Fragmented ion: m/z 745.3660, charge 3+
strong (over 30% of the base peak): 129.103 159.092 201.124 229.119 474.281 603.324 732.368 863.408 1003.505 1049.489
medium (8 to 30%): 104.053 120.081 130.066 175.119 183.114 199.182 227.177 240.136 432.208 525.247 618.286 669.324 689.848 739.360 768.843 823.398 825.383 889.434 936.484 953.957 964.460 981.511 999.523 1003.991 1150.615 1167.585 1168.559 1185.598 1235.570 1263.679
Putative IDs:
1) EVVEKIWDWWMEEGKNR (confidence 0.99)
Mods: none
Formula: C102H148N26O29S
Mass error: +6.1 ppm
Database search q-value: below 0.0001
Neutral mass: 2233.076 Da
Order not shown by the fragments: E1-V2, W7-D8, G14-N16
Ion assignments:
104.05,imm(M)
159.09,imm(W)
175.12,y1
201.12,a2
229.12,b2
432.21,y7^2
474.28,y4
525.25,y8^2
603.32,y5
618.29,y9^2
669.32,y15^3
732.37,y6
739.36,precursor-18^3
768.84,y11^2
825.38,y12^2
863.41,y7
889.43,y13^2
953.96,y14^2
964.46,b15-18^2
981.51,b8-18
999.52,b8
1049.49,y8
1167.59,b9-18
1185.60,b9
1235.57,y9

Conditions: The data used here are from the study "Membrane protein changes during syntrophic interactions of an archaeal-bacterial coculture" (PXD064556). The study's record names Nitratidesulfovibrio vulgaris str. Hildenborough and Methanococcus maripaludis S2. Digest: trypsin. The instrument in this experiment was Orbitrap Exploris 480; ions were fragmented by HCD.